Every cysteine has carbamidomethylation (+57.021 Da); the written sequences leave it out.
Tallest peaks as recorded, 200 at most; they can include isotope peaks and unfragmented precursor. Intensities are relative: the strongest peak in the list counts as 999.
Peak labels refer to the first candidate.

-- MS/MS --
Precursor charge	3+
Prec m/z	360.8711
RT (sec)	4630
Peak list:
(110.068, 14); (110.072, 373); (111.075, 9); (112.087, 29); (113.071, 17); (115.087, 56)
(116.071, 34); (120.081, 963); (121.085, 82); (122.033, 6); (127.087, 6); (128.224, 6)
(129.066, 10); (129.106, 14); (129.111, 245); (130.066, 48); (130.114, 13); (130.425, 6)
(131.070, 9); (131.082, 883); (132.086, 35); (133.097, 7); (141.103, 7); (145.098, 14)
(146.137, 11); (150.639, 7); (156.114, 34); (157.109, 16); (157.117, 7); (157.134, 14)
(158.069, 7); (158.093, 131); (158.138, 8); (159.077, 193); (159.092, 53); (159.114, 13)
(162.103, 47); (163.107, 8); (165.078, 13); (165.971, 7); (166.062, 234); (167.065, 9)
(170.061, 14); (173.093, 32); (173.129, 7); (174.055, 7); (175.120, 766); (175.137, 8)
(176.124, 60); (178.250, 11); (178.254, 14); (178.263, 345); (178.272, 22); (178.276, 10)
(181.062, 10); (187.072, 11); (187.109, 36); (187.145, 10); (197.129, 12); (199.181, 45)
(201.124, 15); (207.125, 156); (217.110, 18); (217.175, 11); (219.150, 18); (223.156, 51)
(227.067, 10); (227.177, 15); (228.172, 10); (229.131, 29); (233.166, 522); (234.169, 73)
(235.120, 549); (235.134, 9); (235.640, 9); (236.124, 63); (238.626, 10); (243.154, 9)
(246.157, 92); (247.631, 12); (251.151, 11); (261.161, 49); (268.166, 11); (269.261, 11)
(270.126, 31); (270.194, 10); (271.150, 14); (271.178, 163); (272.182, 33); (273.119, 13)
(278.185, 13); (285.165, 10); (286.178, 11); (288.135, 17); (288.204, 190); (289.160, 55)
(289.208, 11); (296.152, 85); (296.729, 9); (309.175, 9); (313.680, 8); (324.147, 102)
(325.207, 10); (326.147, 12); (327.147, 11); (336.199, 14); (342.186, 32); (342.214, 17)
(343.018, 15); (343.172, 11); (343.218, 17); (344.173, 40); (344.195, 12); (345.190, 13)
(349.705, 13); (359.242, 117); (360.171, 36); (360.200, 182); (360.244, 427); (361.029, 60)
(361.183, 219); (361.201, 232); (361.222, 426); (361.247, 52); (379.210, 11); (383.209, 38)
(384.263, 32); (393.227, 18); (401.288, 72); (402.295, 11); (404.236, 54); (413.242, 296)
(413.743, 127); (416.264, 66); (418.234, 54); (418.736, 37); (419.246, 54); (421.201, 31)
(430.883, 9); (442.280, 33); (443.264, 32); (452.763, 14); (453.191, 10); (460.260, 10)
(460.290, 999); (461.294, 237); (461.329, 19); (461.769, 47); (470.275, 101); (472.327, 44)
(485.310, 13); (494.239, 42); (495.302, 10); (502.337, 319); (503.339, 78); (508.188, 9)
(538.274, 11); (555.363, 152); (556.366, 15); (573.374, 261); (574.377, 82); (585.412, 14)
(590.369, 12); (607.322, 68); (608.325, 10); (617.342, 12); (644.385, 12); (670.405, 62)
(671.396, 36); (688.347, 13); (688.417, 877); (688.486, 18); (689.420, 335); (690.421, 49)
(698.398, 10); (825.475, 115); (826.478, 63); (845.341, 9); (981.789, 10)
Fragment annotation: 175.120 y1, 288.204 y2, 401.288 y3, 502.337 y4, 688.417 y5, 825.475 y6, 413.242 y6++, 461.769 y7++, 159.077 b2, 157.109 y1-H2O, 158.093 y1-NH3, 270.194 y2-H2O, 271.178 y2-NH3, 384.263 y3-NH3, 485.310 y4-NH3, 670.405 y5-H2O, 671.396 y5-NH3, 336.199 y5-NH3++, 404.236 y6-H2O++, 452.763 y7-H2O++, 131.082 a2, 199.181 int IL-CO, 207.125 int PH-CO, 227.177 int IL, 235.120 int PH, 270.126 int WT-H2O, 288.135 int WT, 296.152 int HW-CO, 324.147 int HW, 421.201 int PHW, 110.072 immonium H, 112.087 immonium R-NH3, 159.092 immonium W, 111.075 immonium H isotope, 132.086 a2 isotope, 176.124 y1 isotope, 236.124 int PH isotope, 272.182 y2-NH3 isotope, 289.208 y2 isotope, 402.295 y3 isotope, 413.743 y6++ isotope, 503.339 y4 isotope, 689.420 y5 isotope, 690.421 y5 2nd isotope, 826.478 y6 isotope
Proposed sequence: SAPHWTILR - 0.99
Modified residues: none
Elemental formula: C50H77N15O12
Precursor error: +3.6 ppm
Explained intensity: 45%
Bond coverage: 7 of 8
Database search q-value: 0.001
Protein: Nucleoside-diphosphate-sugar epimerase protein (RHE_CH01029, Q2KBE8)
Position in protein: 128-136
Observed mass: 1079.591 Da

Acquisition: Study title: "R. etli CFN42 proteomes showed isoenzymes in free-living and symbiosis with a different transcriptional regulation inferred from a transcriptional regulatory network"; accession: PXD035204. The sample was prepared from Rhizobium etli CFN 42. Experimental condition: strain: CFN42; material: bacteroids from root nodules; setting: symbiosis with Phaseolus vulgaris; time: 18 days post-inoculation. Proteins were subjected to digestion with trypsin. Setup: LTQ, HCD.